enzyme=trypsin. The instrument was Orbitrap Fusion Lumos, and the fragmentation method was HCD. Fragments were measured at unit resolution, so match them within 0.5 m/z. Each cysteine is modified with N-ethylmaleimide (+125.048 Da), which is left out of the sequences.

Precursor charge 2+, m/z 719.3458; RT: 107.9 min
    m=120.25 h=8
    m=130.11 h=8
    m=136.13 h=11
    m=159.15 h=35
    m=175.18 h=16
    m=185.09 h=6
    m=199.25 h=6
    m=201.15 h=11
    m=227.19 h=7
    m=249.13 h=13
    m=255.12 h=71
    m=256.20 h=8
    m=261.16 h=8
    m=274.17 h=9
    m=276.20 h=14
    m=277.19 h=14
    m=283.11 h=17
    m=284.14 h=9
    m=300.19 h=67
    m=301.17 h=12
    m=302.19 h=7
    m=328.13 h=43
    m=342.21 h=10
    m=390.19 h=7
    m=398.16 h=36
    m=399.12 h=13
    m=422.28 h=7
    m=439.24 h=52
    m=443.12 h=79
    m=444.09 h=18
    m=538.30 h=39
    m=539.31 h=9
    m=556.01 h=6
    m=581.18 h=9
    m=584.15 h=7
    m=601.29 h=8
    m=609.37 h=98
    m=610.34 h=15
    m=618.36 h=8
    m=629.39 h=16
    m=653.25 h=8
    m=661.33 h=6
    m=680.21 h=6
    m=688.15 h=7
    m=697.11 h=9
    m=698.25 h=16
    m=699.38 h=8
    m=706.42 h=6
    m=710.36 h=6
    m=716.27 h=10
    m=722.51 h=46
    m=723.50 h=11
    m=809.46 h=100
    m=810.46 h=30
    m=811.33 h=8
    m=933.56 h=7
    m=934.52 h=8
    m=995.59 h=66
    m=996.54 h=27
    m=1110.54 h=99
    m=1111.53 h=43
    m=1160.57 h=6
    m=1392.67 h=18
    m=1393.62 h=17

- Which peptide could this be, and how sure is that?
  CVDWSIAVYTR [0.99]

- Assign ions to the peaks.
  809.46  y7
1110.54  y9
609.37  y5
443.12  b3
300.19  a2
995.59  y8
439.24  y3
722.51  y6
1111.53  y9+i
328.13  b2
538.30  y4
159.15  imm(W)
810.46  y7+i
996.54  y8+i
444.09  b3+i
175.18  y1
629.39  b4
698.25  b5-H2O
610.34  y5+i
276.20  y2
136.13  imm(Y)
723.50  y6+i
201.15  a1
716.27  b5
539.31  y4+i
601.29  a4
699.38  b5-H2O+i
422.28  y3-NH3
710.36  p-H2O²⁺
556.01  y9²⁺

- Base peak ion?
  m/z 809.46 is assigned as y7, that is, the last 7 residues (SIAVYTR), charge 1+.

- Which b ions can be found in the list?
  b2, b3, b4 and b5.

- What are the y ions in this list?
  y1, y2, y3, y4, y5, y6, y7, y8 and y9.